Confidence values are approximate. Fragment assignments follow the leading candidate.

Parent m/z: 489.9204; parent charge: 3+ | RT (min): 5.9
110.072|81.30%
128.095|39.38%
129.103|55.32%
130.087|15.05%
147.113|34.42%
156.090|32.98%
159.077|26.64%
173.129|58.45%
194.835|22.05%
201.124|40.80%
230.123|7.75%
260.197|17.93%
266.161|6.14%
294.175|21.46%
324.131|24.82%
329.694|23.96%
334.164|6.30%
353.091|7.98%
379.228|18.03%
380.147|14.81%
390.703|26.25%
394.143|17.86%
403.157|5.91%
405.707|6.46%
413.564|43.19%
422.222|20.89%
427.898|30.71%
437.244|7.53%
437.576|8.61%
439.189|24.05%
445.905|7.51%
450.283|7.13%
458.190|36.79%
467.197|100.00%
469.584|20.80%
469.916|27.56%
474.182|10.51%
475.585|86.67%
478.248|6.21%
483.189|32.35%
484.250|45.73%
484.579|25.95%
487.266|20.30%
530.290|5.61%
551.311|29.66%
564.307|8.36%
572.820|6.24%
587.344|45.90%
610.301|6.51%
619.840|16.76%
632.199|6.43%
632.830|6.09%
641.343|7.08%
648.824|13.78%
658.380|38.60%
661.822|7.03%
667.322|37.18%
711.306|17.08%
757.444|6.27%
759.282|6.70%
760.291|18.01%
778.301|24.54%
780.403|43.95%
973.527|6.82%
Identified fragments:
110.072: Imm-H
129.103: y1-H2O
130.087: y1-NH3
147.113: y1
294.175: y4++
329.694: y5++
379.228: y6++
413.564: y10+++
437.244: y11+++
437.576: y11+++ isotope
450.283: y3
484.250: precursor-NH3+++
487.266: y8++
551.311: y9++
587.344: y4
619.840: y10++
658.380: y5
711.306: b6
757.444: y6
973.527: y8
What it could be: {"[Carbamyl]-DAHKSEVAHRFK": 0.99}
Modifications: carbamylation on the N-terminus | Molecular formula: C63H98N22O19 | Calculated monoisotopic mass: 1466.7379 Da | Explained intensity: 35% | Cleavages seen: 9 of 11 | Source protein: Albumin (ALB, P02768) | Protein positions: 25-36 | Protein's organism: Homo sapiens

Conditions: Species of origin: Homo sapiens. Proteolysis: trypsin. Tandem mass spectra were obtained by HCD.